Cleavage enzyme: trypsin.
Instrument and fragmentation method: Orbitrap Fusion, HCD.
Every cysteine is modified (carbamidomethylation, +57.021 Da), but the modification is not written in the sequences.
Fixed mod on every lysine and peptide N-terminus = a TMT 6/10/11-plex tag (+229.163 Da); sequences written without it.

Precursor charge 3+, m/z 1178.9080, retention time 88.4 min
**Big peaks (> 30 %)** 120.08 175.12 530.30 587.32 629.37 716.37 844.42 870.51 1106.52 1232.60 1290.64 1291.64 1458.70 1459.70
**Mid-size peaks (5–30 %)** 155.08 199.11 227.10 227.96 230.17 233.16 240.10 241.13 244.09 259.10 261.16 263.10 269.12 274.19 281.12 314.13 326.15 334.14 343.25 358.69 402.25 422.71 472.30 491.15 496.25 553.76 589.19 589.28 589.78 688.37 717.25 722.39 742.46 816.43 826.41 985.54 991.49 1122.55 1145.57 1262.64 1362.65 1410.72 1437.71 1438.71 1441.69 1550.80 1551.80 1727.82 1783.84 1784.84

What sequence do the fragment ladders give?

From precursor m/z 1178.9080 and charge 3+, the neutral mass comes to 3533.702 Da.

y ladder, starting at 19.018 for water plus a proton, read from the C-terminus:
y1 175.12: +156.10 = R
y2 274.19: +99.07 = V
y3 402.25: +128.06 = Q
y4 530.30: +128.05 = Q
y5 629.37: +99.07 = V
y6 742.46: +113.09 = L/I
y7 870.51: +128.05 = Q
y8 985.54: +115.03 = D
y9 1145.57: +160.03 = C(+57.02)
y10 1232.60: +87.03 = S
y12 1458.70: +226.10 = a gap that could be E + P
y? 1783.84: +325.14 = a gap, not read here
Mass difference, last y ion to MH+: 1750.87 = a gap, not read here

b series from the N-terminal end, starting value H+ (1.007):
b1 343.25: +342.24 = L/I with the terminal +229.16
b2 472.30: +129.05 = E
b3 587.32: +115.02 = D
b4 716.37: +129.05 = E
b5 844.42: +128.05 = Q
b6 991.49: +147.07 = F
b7 1106.52: +115.03 = D
b9 1290.64: +184.12 = a gap that could be A + L/I
b10 1437.71: +147.07 = F
b11 1550.80: +113.09 = L/I

Between the cleavages of b 1550.80 and y 1783.84, by the precursor mass: 201.08 = a gap that could be N + S

So far the sequence reads LEDEQFD[184.12 Da]FL[201.08 Da][325.14 Da][226.10 Da]SCDQLVQQVR, with masses in place of the unread parts. L = Leu or Ile.

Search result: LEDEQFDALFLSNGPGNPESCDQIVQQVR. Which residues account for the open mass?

The gap of 184.12 is AL, calculated 184.121.
The gap of 201.08 is SN, calculated 201.075.
The gap of 325.14 is GPGN, calculated 325.139.
The gap of 226.10 is PE, calculated 226.095.
Calculated mass 3533.694 Da; observed 3533.702 Da.

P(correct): 0.99
Identified fragments:
* 175.12 = y1
* 274.19 = y2
* 402.25 = y3
* 530.30 = y4
* 629.37 = y5
* 742.46 = y6
* 870.51 = y7
* 985.54 = y8
* 1145.57 = y9
* 1232.60 = y10
* 1458.70 = y12
* 1783.84 = y16
* 343.25 = b1
* 472.30 = b2
* 587.32 = b3
* 716.37 = b4
* 844.42 = b5
* 991.49 = b6
* 1106.52 = b7
* 1290.64 = b9
* 1437.71 = b10
* 1550.80 = b11
* 826.41 = b5-H2O
* 688.37 = a4
* 816.43 = a5
* 1262.64 = a9
* 155.08 = GP internal
* 199.11 = PE-CO internal
* 227.10 = PE internal
* 233.16 = LF-CO internal
* 244.09 = DQ internal
* 259.10 = SNG internal
* 261.16 = LF internal
* 263.10 = FD internal
* 269.12 = NGP internal
* 314.13 = PES internal
* 326.15 = NGPG internal
* 334.14 = FDA internal
* 491.15 = SCDQ internal
* 589.19 = PESCD internal
* 717.25 = PESCDQ internal
* 120.08 = F immonium
* 230.17 = tag ion
* 1291.64 = b9+i
* 1438.71 = b10+i
* 1459.70 = y12+i
* 1551.80 = b11+i
* 1784.84 = y16+i